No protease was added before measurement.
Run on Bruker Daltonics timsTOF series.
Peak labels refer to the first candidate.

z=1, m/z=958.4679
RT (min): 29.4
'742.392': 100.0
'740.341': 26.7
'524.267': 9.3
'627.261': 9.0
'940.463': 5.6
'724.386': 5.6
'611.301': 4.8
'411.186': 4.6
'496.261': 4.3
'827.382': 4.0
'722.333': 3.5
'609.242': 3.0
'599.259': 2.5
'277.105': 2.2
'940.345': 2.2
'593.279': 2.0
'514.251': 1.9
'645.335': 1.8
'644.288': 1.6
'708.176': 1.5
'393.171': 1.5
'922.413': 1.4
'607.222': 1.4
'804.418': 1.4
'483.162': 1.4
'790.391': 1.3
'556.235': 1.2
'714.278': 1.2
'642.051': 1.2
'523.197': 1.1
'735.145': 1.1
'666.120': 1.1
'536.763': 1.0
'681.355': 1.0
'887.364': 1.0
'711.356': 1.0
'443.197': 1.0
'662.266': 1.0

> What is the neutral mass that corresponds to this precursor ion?
The neutral mass is 957.461 Da, from (m/z − 1.00728) × 1.

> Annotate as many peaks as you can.
mz,ion
645.335,y6
742.392,y7
411.186,b4
627.261,b6
740.341,b7
827.382,b8
724.386,y7-H2O
393.171,b4-H2O
609.242,b6-H2O
722.333,b7-H2O
599.259,a6
940.463,p-H2O
514.251,PSEIS internal
524.267,PPSEI internal
611.301,PPSEIS internal

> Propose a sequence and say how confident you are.
SEPPSEISL (99%)